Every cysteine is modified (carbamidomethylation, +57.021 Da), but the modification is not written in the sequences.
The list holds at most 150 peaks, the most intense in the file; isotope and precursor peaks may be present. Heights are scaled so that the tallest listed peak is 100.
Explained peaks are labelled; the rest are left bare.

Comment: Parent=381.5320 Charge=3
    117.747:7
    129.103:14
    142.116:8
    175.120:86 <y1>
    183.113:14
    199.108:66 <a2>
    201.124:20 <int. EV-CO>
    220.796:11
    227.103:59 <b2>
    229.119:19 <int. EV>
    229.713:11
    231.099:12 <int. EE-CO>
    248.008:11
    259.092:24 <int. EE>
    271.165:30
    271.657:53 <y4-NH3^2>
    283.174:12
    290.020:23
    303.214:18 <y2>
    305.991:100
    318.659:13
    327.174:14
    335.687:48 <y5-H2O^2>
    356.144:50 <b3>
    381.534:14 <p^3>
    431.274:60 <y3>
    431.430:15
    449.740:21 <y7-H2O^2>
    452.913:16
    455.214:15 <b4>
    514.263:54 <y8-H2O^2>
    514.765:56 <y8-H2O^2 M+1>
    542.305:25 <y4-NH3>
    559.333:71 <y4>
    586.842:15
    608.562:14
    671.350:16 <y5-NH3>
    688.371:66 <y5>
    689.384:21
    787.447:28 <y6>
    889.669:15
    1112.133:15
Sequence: PEEVEQQKR
Estimated confidence: secure, 99%
Close rivals: none
Molecular formula: C47H79N15O18; Mass error: +1.2 ppm; Cleavages seen: 7 of 8; Protein match: Vasodilator-stimulated phosphoprotein (VASP, P50552); Residues: 135-143; Species: Homo sapiens; Precursor neutral mass: 1141.574 Da; Residues whose order the peaks leave open: P1-E2

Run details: Species of origin: Homo sapiens. The peptide ions were fragmented by HCD.